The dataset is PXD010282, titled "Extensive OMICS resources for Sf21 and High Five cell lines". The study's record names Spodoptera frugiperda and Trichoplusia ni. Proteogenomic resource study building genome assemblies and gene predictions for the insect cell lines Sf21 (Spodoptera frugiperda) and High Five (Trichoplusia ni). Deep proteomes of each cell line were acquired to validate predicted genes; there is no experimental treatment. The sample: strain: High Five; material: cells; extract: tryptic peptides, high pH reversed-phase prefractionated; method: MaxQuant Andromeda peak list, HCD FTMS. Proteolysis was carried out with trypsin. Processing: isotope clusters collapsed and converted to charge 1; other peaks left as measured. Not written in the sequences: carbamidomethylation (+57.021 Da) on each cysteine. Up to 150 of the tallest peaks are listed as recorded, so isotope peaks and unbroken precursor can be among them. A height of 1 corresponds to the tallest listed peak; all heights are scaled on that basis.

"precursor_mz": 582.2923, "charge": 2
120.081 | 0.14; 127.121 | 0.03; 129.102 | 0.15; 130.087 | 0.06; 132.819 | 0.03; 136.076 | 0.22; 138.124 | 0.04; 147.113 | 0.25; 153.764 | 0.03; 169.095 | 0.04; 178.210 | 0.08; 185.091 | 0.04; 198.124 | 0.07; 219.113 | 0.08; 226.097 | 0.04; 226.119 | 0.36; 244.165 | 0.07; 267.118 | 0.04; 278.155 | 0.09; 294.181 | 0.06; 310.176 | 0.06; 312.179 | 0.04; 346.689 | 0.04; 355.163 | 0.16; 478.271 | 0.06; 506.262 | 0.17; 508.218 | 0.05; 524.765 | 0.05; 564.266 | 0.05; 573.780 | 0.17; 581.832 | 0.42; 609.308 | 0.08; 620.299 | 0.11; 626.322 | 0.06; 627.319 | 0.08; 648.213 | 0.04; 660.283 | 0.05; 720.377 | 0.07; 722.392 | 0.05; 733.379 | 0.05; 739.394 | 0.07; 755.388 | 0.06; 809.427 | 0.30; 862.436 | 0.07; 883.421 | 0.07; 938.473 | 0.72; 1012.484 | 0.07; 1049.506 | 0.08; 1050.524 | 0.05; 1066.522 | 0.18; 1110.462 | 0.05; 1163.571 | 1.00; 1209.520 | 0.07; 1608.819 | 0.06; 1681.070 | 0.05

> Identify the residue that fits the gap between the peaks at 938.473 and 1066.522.
Here the gap is 128.049, a match for glutamine (Q) with its residue mass of 128.059.

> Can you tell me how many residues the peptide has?
Length: 10 residues.

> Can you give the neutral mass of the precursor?
1162.570 Da = 2 × (m/z − 1.00728).

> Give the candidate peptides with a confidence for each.
PQESIMSLMK (confidence 99%)

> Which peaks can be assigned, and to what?
y(1)-H2O 129.102
y(1)-NH3 130.087
y(1) 147.113
a(2) 198.124
b(2) 226.119
y(2) 278.155
b(3) 355.163
y(4) 478.271
y(9)-H2O^2 524.765
precursor-NH3^2 573.780
y(5) 609.308
y(6) 722.392
y(7) 809.427
y(8) 938.473
y(9)-NH3 1049.506
y(9) 1066.522

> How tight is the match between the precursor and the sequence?
m/z calculated: 582.2936. Resulting error: -2.2 ppm.